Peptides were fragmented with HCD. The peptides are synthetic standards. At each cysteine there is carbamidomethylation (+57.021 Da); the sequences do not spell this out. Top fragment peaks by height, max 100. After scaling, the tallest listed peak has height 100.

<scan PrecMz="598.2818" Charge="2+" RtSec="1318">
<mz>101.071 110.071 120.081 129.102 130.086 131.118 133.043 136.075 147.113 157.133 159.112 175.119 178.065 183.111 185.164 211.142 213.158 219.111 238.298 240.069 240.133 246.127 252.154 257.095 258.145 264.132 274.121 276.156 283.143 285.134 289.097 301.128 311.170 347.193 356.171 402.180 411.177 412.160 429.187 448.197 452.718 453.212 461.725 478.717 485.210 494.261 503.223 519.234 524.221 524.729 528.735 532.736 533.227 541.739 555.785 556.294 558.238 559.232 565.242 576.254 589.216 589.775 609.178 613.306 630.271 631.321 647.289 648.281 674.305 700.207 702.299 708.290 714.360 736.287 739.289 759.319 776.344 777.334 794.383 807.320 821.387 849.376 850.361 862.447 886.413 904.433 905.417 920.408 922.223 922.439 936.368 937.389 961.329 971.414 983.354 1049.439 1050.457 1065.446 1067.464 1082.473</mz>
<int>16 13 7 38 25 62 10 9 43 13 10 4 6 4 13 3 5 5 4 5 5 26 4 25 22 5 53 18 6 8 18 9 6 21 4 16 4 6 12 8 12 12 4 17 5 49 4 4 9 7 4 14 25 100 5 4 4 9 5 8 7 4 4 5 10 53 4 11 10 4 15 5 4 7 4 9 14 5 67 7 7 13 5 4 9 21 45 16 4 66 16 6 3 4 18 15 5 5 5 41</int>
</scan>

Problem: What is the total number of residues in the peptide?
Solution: 9 amino acid residues.

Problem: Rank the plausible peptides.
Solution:
1) LCQYHFAEK (99%)

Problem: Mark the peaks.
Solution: {"Q immonium": 101.071, "H immonium": 110.071, "F immonium": 120.081, "y1-H2O": 129.102, "y1-NH3": 130.086, "C(cam) immonium": 133.043, "Y immonium": 136.075, "y1": 147.113, "FA internal": 219.111, "a2": 246.127, "y2-H2O": 258.145, "b2": 274.121, "y2": 276.156, "HF internal": 285.134, "CQ internal": 289.097, "YH internal": 301.128, "y3": 347.193, "HFA internal": 356.171, "b3": 402.180, "QYH internal": 429.187, "YHF internal": 448.197, "y7-H2O^2": 452.718, "y7-NH3^2": 453.212, "y7^2": 461.725, "y4": 494.261, "YHFA internal": 519.234, "y8-H2O^2": 532.736, "y8-NH3^2": 533.227, "y8^2": 541.739, "b4": 565.242, "QYHF internal": 576.254, "CQYH internal": 589.216, "y5-H2O": 613.306, "y5": 631.321, "a5": 674.305, "b5": 702.299, "y6": 794.383, "b6": 849.376, "y7-H2O": 904.433, "y7-NH3": 905.417, "b7": 920.408, "y7": 922.439, "y8-NH3": 1065.446, "y8": 1082.473}

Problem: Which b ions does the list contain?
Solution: b2, b3, b4, b5, b6 and b7.

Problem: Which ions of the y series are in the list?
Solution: y1, y2, y3, y4, y5, y6, y7 and y8.

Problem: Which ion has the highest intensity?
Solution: m/z 541.739 is identified as y8^2, representing the last 8 residues (CQYHFAEK), charge 2+.